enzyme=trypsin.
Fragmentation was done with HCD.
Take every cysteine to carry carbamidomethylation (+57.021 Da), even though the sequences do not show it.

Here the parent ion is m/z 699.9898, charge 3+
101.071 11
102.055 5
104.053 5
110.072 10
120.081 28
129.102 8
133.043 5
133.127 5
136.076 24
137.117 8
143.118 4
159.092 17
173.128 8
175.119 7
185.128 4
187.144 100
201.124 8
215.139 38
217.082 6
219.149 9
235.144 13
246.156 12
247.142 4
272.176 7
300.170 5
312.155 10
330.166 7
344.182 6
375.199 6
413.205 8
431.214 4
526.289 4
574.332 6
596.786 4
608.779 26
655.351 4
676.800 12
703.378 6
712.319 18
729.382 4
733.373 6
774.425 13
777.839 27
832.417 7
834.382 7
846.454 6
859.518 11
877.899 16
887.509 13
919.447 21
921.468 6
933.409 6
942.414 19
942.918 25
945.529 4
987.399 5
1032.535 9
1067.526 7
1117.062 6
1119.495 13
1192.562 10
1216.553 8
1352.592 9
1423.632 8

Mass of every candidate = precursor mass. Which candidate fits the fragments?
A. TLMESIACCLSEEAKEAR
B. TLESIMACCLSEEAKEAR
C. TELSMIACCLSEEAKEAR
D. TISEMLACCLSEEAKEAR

Option B: TLESIMACCLSEEAKEAR. b and y ions matched in the spectrum: 16 for A, 21 for B, 18 for C and 18 for D.

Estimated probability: 99%
What each peak is: 102.055 E immonium; 104.053 M immonium; 133.043 C(cam) immonium; 173.128 internal SI-CO; 175.119 y1; 187.144 a2; 201.124 internal SI; 215.139 b2; 217.082 internal ES; 246.156 y2; 312.155 internal LES-H2O; 330.166 internal LES; 344.182 b3; 375.199 y3; 413.205 b4-H2O; 431.214 b4; 526.289 b5-H2O; 574.332 y5; 596.786 y10^2+; 676.800 y11^2+; 703.378 y6; 712.319 y12^2+; 777.839 y13^2+; 832.417 y7; 834.382 y14^2+; 877.899 y15^2+; 919.447 y8; 933.409 y16-H2O^2+; 942.414 y16^2+; 942.918 y16^2+ isotope; 1032.535 y9; 1192.562 y10; 1352.592 y11; 1423.632 y12